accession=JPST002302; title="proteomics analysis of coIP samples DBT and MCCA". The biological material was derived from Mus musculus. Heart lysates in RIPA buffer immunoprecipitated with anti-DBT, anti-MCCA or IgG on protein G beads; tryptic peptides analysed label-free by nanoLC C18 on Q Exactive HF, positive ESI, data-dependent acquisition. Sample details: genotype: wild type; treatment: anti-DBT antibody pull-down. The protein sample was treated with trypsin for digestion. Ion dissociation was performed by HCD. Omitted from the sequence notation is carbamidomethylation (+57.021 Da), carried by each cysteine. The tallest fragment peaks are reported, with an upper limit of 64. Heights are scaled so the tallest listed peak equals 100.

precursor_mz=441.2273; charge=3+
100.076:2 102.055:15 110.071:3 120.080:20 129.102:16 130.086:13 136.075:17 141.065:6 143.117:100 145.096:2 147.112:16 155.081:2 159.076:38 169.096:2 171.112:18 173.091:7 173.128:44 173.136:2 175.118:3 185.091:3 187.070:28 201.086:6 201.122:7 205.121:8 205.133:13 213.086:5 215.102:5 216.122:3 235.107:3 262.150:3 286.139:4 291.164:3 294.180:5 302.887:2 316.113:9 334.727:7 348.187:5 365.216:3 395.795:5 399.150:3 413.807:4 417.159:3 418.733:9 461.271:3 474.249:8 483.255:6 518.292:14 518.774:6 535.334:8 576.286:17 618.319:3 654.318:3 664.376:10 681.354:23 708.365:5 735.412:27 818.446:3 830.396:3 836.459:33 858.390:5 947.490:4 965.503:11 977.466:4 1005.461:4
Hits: unidentified